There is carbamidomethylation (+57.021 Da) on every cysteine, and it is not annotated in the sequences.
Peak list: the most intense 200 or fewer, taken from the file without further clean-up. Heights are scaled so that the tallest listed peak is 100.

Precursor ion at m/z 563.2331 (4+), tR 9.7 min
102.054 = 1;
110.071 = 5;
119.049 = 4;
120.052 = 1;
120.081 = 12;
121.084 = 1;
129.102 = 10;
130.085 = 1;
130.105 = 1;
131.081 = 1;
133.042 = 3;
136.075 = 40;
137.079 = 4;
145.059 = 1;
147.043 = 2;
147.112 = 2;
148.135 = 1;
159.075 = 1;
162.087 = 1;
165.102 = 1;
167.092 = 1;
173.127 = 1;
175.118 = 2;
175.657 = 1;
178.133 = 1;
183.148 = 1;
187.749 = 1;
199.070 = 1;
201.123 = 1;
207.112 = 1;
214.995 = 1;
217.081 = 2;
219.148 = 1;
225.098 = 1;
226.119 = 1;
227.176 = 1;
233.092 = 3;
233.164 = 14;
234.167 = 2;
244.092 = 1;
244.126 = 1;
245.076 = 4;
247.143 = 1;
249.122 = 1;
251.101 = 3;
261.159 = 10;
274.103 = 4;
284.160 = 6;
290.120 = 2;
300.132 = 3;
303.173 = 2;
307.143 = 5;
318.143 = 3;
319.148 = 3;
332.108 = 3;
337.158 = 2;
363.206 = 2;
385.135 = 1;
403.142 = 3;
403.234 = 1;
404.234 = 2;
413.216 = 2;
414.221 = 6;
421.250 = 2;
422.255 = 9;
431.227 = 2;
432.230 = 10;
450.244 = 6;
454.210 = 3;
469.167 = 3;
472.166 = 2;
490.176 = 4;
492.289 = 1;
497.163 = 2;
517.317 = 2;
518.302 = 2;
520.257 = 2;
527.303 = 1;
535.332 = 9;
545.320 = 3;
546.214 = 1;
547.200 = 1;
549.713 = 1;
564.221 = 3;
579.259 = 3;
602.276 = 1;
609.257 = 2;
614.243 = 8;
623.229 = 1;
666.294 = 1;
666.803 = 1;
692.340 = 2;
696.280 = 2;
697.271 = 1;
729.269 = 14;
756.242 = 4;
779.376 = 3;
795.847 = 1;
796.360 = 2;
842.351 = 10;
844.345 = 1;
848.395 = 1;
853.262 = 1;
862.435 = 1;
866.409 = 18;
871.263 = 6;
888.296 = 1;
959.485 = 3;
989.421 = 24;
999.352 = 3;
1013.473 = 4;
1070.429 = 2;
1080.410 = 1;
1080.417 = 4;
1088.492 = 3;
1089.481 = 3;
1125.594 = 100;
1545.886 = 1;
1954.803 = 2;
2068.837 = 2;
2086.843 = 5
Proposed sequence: YDEDHSGDDKVFLDCFCK [almost certain]
Share of listed intensity explained: 33% | Bonds covered: 10 of 17 | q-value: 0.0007
Assigned peaks:
102.054: Imm-E
110.071: Imm-H
120.081: Imm-F
121.084: Imm-F M+1
129.102: y1-H2O
130.085: y1-NH3
130.105: y1-H2O M+1
133.042: Imm-C(cam)
136.075: Imm-Y
137.079: Imm-Y M+1
147.112: y1
251.101: a2
290.120: y2-NH3
307.143: y2
454.210: y3
469.167: internal-EDHS
497.163: internal-DEDH
614.243: y4
696.280: y17(3+)
729.269: y5
795.847: y13(2+)
842.351: y6
989.421: y7
1088.492: y8
1954.803: y16-NH3
2068.837: y17-H2O
2086.843: y17

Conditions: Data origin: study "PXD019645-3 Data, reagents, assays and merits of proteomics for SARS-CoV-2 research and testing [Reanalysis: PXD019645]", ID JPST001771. Conditions of this sample: material: cells. Proteins were digested with trypsin. Data acquired on Orbitrap Fusion Lumos.